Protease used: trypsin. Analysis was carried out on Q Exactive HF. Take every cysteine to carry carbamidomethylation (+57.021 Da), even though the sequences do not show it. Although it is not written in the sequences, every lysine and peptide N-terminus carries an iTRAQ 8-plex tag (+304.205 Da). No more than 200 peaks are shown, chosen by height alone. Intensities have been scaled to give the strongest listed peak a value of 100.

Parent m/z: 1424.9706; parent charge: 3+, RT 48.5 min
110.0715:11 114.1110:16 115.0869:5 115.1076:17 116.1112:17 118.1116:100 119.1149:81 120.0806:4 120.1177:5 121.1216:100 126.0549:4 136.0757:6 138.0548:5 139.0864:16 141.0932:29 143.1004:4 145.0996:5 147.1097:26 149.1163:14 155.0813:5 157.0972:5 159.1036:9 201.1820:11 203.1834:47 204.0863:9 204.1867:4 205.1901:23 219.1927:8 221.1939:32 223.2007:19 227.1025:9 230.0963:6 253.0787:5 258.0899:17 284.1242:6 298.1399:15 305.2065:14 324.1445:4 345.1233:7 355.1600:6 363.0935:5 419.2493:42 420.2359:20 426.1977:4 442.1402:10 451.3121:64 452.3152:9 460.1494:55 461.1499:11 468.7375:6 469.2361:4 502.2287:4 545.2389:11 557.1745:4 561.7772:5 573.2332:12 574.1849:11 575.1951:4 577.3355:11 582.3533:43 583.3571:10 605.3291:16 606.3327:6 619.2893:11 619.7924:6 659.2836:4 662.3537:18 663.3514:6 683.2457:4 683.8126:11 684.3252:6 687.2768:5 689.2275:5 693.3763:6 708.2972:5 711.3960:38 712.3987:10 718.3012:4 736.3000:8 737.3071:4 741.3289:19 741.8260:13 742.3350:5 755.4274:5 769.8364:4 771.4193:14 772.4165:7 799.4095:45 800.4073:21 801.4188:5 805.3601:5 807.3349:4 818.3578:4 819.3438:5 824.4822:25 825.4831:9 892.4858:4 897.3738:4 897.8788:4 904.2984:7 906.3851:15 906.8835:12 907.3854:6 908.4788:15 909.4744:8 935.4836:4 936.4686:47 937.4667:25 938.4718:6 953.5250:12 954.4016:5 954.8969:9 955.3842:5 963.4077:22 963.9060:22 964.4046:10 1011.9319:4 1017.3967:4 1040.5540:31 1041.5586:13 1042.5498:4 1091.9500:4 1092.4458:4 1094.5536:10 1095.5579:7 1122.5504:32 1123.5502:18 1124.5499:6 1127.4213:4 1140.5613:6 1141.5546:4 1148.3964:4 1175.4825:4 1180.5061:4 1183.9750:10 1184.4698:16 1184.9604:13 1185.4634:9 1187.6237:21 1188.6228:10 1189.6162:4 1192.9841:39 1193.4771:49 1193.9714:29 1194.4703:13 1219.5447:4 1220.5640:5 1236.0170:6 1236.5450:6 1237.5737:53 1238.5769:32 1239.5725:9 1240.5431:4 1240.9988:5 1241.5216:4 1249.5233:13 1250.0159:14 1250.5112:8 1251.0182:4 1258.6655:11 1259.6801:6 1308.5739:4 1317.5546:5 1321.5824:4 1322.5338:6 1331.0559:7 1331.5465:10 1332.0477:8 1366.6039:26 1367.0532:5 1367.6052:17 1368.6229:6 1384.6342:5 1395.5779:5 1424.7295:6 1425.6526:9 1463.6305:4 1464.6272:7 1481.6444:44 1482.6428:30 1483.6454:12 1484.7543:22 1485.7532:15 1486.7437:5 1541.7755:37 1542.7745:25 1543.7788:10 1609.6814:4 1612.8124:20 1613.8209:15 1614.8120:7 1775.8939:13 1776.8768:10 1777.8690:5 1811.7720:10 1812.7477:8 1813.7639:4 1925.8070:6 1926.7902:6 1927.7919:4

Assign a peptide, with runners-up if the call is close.
NWGHHWN(+0.98)EN(+0.98)GASDNPCSDIYAGPEAFSEIEMK
Reliability: 0.99
Other contenders: nothing close

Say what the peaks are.
H immonium 110.0715 | tag reporter 114.1110 | tag reporter 115.1076 | tag reporter 116.1112 | tag reporter 118.1116 | tag reporter 119.1149 | tag reporter 120.1177 | tag reporter 121.1216 | Y immonium 136.0757 | int GP 155.0813 | int PE 227.1025 | int PC-CO 230.0963 | int PC 258.0899 | int GPE 284.1242 | int PEA 298.1399 | int HW 324.1445 | int PCS 345.1233 | int AGPE 355.1600 | int CSD 363.0935 | b1 419.2493 | y1 451.3121 | y1 isotope 452.3152 | int PCSD 460.1494 | int PCSD isotope 461.1499 | b5²⁺ 468.7375 | b5²⁺ isotope 469.2361 | b6²⁺ 561.7772 | int PCSDI 573.2332 | a2 577.3355 | y2 582.3533 | y2 isotope 583.3571 | b2 605.3291 | b2 isotope 606.3327 | b7²⁺ 619.2893 | b7²⁺ isotope 619.7924 | b3 662.3537 | b3 isotope 663.3514 | b8²⁺ 683.8126 | y3-H2O 693.3763 | y3 711.3960 | y3 isotope 712.3987 | b9²⁺ 741.3289 | b9²⁺ isotope 741.8260 | b10²⁺ 769.8364 | a4 771.4193 | a4 isotope 772.4165 | b4 799.4095 | b4 isotope 800.4073 | b11²⁺ 805.3601 | y4 824.4822 | y4 isotope 825.4831 | b13-H2O²⁺ 897.3738 | b13-H2O²⁺ isotope 897.8788 | b13²⁺ 906.3851 | b13²⁺ isotope 906.8835 | b13²⁺ 2nd isotope 907.3854 | a5 908.4788 | a5 isotope 909.4744 | b5 936.4686 | b5 isotope 937.4667 | b5 2nd isotope 938.4718 | y5 953.5250 | b14-H2O²⁺ 954.4016 | b14-NH3²⁺ 954.8969 | b14²⁺ 963.4077 | b14²⁺ isotope 963.9060 | b14²⁺ 2nd isotope 964.4046 | b15²⁺ 1011.9319 | y6 1040.5540 | y6 isotope 1041.5586 | b16²⁺ 1091.9500 | b16²⁺ isotope 1092.4458 | a6 1094.5536 | a6 isotope 1095.5579 | b6 1122.5504 | b6 isotope 1123.5502 | b6 2nd isotope 1124.5499 | b18-H2O²⁺ 1183.9750 | b18-NH3²⁺ 1184.4698 | y7 1187.6237 | y7 isotope 1188.6228 | y7 2nd isotope 1189.6162 | b18²⁺ 1192.9841 | b18²⁺ isotope 1193.4771 | b18²⁺ 2nd isotope 1193.9714 | b18²⁺ 3rd isotope 1194.4703 | b7-H2O 1219.5447 | b7-NH3 1220.5640 | b7 1237.5737 | b7 isotope 1238.5769 | b7 2nd isotope 1239.5725 | b19-NH3²⁺ 1240.9988 | b19²⁺ 1249.5233 | b19²⁺ isotope 1250.0159 | b19²⁺ 2nd isotope 1250.5112 | b19²⁺ 3rd isotope 1251.0182 | y8 1258.6655 | b20-NH3²⁺ 1322.5338 | b20²⁺ 1331.0559 | b20²⁺ isotope 1331.5465 | b20²⁺ 2nd isotope 1332.0477 | b8 1366.6039 | b8 isotope 1367.6052 | b9-H2O 1463.6305 | b9-NH3 1464.6272 | b9 1481.6444 | b9 isotope 1482.6428 | b9 2nd isotope 1483.6454 | y10 1484.7543 | y10 isotope 1485.7532 | y10 2nd isotope 1486.7437 | y11 1541.7755 | y11 isotope 1542.7745 | y11 2nd isotope 1543.7788 | b11 1609.6814 | y12 1612.8124 | y12 isotope 1613.8209 | y12 2nd isotope 1614.8120 | y13 1775.8939 | b13 1811.7720 | b14 1925.8070

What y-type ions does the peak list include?
y1, y2, y3, y4, y5, y6, y7, y8, y10, y11, y12 and y13.

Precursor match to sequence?
With a calculated m/z of 1424.9756, the error comes to -3.5 ppm.

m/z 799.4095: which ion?
That's b4 at m/z 799.4095, in other words the first 4 residues (NWGH), charge 1+.